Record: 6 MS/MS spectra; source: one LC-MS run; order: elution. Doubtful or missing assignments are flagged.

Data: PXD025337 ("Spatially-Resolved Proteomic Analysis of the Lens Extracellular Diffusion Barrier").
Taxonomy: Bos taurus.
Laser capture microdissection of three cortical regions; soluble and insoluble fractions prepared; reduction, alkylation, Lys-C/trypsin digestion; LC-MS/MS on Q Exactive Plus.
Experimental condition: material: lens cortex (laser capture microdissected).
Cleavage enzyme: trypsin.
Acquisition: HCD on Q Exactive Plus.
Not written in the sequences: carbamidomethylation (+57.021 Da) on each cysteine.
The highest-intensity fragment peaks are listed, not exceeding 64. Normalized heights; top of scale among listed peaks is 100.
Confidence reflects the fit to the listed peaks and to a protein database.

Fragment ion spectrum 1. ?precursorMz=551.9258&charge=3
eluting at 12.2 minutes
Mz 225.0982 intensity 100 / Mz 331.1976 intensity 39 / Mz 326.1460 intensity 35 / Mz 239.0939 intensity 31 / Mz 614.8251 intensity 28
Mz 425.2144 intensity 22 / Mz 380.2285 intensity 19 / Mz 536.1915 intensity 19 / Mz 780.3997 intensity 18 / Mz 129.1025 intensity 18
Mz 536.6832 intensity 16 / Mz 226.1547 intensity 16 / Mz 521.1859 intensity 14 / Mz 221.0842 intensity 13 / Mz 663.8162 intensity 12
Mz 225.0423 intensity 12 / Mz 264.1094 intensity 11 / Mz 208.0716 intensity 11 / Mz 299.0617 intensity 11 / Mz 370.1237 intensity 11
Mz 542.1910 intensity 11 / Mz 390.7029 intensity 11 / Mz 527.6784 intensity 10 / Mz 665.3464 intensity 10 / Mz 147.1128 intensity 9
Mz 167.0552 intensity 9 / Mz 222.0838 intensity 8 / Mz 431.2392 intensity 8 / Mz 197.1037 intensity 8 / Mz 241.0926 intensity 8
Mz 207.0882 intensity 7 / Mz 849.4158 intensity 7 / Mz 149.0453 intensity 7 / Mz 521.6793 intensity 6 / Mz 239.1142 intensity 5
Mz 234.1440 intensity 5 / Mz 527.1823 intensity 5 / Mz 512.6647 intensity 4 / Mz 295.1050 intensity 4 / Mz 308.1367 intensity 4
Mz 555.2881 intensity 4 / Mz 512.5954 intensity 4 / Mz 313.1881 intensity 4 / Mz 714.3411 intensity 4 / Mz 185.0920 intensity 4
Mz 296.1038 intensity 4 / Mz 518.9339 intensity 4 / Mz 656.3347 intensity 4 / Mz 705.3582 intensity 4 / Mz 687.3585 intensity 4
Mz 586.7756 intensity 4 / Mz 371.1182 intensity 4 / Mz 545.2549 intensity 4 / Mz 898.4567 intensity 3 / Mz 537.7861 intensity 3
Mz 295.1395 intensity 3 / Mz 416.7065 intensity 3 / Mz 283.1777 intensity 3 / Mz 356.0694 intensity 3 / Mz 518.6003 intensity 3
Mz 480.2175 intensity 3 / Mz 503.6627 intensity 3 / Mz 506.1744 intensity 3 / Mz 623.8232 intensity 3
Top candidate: SHTPGPKS(ph)PQSHPSK with an M+2 precursor
Estimated confidence: 99%
Molecular formula: C67H107N22O25P
Matched intensity: 59%
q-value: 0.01
Organism: Bos taurus
Matched peaks: y1-H2O (129.1025) | y1 (147.1128) | internal PS (185.0920) | a2 (197.1037) | b2-H2O (207.0882) | b2 (225.0982) | internal PK (226.1547) | y2 (234.1440) | internal HT (239.1142) | internal GPK (283.1777) | b3-H2O (308.1367) | y3-H2O (313.1881) | b3 (326.1460) | y3 (331.1976) | internal PGPK (380.2285) | y7++ (390.7029) | y8-H3PO4++ (425.2144) | b5 (480.2175) | prec-H3PO4+++ (518.6003) | prec-H3PO4+++ isotope (518.9339) | y10-H3PO4++ (537.7861) | prec-H2O+++ (545.2549) | y5 (555.2881) | y10++ (586.7756) | y12-H3PO4++ (614.8251) | y12++ (663.8162) | b7-H2O (687.3585) | y13++ (714.3411) | y7 (780.3997) | y8-H3PO4 (849.4158)

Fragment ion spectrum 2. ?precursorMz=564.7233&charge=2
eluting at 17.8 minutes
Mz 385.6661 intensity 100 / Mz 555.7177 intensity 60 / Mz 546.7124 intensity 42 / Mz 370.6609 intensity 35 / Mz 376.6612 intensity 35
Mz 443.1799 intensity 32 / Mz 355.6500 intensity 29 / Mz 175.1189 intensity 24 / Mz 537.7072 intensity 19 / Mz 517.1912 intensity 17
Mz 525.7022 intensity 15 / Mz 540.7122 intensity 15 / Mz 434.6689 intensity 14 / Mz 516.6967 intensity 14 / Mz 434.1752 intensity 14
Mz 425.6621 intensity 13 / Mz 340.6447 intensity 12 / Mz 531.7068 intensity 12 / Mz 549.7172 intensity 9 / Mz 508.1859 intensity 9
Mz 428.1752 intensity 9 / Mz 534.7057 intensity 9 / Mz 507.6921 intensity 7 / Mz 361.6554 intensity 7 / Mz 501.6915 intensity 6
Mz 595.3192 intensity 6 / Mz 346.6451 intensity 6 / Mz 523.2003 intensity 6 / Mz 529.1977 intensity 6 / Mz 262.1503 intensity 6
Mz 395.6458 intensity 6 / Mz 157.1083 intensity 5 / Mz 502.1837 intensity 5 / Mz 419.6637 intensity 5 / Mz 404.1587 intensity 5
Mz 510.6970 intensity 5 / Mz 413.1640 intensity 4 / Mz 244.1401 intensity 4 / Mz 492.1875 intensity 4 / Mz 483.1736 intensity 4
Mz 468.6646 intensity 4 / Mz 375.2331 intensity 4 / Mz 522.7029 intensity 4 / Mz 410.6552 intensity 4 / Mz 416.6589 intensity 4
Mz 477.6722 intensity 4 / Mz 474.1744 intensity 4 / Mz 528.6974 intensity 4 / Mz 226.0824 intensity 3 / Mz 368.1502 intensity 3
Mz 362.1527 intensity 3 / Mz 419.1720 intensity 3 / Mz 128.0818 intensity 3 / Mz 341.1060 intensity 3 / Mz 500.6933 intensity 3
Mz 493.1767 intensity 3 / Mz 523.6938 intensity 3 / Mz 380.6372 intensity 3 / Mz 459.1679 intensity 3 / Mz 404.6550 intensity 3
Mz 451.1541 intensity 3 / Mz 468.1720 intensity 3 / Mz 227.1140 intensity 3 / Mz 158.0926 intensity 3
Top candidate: unassigned

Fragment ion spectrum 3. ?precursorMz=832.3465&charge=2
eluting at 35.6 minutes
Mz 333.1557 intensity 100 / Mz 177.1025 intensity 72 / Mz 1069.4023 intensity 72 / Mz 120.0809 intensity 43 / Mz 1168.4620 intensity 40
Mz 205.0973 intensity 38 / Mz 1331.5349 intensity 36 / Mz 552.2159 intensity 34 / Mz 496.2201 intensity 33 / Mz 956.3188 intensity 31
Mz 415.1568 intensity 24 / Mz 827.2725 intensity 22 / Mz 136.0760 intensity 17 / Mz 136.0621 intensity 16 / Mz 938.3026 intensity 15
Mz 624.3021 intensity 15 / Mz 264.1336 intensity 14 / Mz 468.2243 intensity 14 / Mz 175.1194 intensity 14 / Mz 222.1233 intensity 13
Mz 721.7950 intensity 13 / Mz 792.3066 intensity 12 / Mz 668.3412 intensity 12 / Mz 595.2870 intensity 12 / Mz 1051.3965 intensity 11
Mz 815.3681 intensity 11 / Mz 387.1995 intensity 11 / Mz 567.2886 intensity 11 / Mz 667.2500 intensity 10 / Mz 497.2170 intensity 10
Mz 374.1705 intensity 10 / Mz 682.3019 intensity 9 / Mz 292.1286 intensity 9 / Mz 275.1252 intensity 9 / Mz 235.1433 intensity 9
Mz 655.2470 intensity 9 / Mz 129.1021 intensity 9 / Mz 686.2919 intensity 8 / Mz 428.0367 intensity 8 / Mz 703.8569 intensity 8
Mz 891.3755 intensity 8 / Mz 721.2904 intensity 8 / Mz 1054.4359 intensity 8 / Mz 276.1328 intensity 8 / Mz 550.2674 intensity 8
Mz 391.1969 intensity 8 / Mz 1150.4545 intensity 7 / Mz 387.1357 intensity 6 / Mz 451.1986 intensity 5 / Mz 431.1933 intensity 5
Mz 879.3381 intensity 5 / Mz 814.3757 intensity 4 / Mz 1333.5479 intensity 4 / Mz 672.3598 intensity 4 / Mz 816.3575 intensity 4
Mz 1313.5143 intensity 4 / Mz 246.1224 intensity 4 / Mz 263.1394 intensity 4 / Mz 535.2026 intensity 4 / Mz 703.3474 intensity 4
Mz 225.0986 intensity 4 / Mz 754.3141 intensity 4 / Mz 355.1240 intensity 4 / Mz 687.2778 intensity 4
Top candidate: GFQYVLECDHHSGD
Estimated confidence: 99%
Molecular formula: C71H98N20O25S
Matched intensity: 74%
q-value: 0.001
Organism: Bos taurus
Matched peaks: imm(F) (120.0809) | imm(Y) (136.0760) | a2 (177.1025) | b2 (205.0973) | internal HS (225.0986) | internal YV-CO (235.1433) | internal YV (263.1394) | internal QY-CO (264.1336) | internal HH (275.1252) | internal FQ (276.1328) | internal QY (292.1286) | b3 (333.1557) | internal QYV (391.1969) | y4 (415.1568) | a4 (468.2243) | b4 (496.2201) | y9++ (535.2026) | y5 (552.2159) | a5 (567.2886) | b5 (595.2870) | y6 (667.2500) | y12-H2O++ (721.2904) | y12-NH3++ (721.7950) | y7 (827.2725) | y8-H2O (938.3026) | y8 (956.3188) | y9-H2O (1051.3965) | y9 (1069.4023) | y10-H2O (1150.4545) | y10 (1168.4620) | y11-H2O (1313.5143) | y11 (1331.5349)

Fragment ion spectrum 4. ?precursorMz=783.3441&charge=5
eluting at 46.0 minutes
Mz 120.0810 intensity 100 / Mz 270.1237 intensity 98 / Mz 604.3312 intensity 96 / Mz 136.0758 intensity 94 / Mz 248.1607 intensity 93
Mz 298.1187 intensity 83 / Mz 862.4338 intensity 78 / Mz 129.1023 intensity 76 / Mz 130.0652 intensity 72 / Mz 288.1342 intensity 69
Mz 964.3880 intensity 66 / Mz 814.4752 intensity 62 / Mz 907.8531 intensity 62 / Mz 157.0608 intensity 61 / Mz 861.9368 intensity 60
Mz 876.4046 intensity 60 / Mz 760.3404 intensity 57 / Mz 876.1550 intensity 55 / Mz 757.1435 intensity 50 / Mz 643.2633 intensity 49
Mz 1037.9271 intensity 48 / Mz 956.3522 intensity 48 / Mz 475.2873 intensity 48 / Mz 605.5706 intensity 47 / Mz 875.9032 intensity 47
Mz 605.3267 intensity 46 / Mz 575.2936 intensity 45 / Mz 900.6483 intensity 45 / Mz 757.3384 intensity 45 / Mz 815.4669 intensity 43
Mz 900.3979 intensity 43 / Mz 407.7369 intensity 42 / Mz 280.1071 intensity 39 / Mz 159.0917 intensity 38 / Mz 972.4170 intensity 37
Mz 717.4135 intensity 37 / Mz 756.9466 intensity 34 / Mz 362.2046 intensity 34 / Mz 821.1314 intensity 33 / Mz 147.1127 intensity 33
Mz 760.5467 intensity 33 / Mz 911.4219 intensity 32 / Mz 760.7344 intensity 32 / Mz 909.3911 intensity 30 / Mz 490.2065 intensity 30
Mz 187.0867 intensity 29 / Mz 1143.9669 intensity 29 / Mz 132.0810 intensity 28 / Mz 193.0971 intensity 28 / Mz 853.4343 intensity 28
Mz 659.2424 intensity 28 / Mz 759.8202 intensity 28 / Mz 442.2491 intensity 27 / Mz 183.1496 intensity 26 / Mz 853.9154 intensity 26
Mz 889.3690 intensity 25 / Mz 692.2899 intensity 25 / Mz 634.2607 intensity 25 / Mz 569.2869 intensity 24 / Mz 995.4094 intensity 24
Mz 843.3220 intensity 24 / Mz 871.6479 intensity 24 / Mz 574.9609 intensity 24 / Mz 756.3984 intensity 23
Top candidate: EWGYADHNGPDHWHELFPNAKGEN(deam)QS(ph)PIELNTK with an M+1 precursor
Estimated confidence: 40%
Competing matches: EWGYADHN(deam)GPDHWHELFPNAKGENQS(ph)PIELNTK with an M+1 precursor (20%); EWGYADHNGPDHWHELFPN(deam)AKGENQS(ph)PIELNTK with an M+1 precursor (15%); EWGYADHNGPDHWHELFPNAKGENQ(deam)S(ph)PIELNTK with an M+1 precursor (10%)
Organism: Bos taurus
Matched peaks, assuming the first: imm(F) (120.0810) | y1-H2O (129.1023) | imm(Y) (136.0758) | y1 (147.1127) | imm(W) (159.0917) | y2 (248.1607) | a2 (288.1342) | b2-H2O (298.1187) | y3 (362.2046) | y7++ (407.7369) | y8-H3PO4++ (442.2491) | y4 (475.2873) | y5 (604.3312) | y6 (717.4135) | y32^5 (757.3384) | b14-NH3++ (843.3220) | y16-H3PO4++ (861.9368) | y16-H3PO4++ isotope (862.4338) | b15-NH3++ (907.8531) | b8-NH3 (956.3522) | b16-NH3++ (964.3880) | b17-NH3++ (1037.9271)

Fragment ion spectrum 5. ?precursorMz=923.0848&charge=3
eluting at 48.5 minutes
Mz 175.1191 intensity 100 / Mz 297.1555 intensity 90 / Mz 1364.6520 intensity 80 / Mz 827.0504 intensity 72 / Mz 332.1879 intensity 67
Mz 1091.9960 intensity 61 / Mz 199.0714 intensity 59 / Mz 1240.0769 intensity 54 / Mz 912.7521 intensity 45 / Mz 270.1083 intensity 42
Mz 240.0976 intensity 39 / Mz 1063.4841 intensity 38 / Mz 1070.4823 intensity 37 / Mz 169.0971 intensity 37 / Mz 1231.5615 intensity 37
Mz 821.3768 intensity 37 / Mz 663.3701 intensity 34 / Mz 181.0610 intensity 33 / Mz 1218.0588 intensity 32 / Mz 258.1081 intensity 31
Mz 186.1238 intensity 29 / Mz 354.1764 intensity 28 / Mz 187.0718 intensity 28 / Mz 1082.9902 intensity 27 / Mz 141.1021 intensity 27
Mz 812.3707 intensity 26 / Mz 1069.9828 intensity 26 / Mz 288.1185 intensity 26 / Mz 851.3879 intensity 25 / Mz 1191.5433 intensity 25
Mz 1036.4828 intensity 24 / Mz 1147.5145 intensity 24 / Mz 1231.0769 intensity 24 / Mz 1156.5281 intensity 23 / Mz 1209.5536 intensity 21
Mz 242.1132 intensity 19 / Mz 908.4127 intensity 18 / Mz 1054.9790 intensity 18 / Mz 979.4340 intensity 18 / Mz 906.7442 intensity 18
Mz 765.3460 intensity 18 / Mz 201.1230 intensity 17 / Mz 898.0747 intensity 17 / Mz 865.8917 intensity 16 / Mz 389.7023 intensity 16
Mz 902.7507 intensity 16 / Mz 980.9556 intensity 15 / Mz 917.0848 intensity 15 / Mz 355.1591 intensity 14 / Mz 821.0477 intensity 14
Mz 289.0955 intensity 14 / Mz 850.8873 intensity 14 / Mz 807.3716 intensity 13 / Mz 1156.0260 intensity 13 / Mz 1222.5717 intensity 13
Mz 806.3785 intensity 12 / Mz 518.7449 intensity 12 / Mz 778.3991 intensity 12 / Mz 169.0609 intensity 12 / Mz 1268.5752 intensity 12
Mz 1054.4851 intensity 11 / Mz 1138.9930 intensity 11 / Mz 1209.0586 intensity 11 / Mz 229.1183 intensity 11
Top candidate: no peptide assigned

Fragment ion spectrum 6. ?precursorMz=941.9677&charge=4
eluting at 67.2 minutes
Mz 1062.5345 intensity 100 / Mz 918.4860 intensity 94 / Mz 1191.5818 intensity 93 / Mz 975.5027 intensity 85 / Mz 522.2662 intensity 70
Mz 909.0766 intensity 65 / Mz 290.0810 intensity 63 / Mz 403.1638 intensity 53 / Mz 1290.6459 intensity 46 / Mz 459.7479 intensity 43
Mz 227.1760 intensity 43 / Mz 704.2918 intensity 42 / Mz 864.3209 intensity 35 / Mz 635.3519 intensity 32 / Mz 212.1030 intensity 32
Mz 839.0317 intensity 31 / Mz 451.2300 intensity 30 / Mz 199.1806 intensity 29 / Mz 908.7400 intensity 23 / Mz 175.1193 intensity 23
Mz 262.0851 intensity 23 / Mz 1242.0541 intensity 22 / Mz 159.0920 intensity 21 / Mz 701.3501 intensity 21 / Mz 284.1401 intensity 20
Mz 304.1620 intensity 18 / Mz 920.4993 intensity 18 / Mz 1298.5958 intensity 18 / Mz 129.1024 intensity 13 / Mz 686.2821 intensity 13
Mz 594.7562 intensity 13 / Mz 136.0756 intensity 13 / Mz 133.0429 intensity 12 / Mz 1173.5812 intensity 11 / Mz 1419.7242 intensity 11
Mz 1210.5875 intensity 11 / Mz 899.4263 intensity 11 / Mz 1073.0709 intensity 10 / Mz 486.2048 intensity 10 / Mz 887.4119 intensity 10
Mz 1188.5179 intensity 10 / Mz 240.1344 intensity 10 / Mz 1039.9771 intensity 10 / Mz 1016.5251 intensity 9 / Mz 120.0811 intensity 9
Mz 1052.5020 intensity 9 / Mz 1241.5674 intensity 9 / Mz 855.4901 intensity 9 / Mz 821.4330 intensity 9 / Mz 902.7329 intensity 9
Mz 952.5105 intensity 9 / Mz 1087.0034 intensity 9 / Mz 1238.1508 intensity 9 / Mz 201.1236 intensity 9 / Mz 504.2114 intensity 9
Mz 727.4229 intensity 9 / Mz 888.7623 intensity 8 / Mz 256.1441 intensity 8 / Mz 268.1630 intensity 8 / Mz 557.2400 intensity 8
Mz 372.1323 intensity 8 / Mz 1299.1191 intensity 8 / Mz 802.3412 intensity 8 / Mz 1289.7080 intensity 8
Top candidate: CELTAECPNLTESLLEKVGSIQVESGPWLAFER with an M+2 precursor
Estimated confidence: 99%
Molecular formula: C164H260N42O55S2
Matched intensity: 75%
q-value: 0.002
Organism: Bos taurus
Matched peaks: imm(F) (120.0811) | a1 (133.0429) | imm(W) (159.0920) | y1 (175.1193) | internal LL-CO (199.1806) | internal SL (201.1236) | internal PN (212.1030) | internal LL (227.1760) | internal PW-CO (256.1441) | a2 (262.0851) | internal PW (284.1401) | b2 (290.0810) | y2 (304.1620) | internal CPN (372.1323) | b3 (403.1638) | y3 (451.2300) | y7++ (459.7479) | b4-H2O (486.2048) | b4 (504.2114) | y4 (522.2662) | b5-H2O (557.2400) | y5 (635.3519) | b6-H2O (686.2821) | y12-NH3++ (701.3501) | b6 (704.2918) | y6 (821.4330) | b7 (864.3209) | y7 (918.4860) | y8 (975.5027) | y18++ (1016.5251) | y9 (1062.5345) | y19++ (1073.0709) | y10-H2O (1173.5812) | b10 (1188.5179) | y10 (1191.5818) | y11 (1290.6459)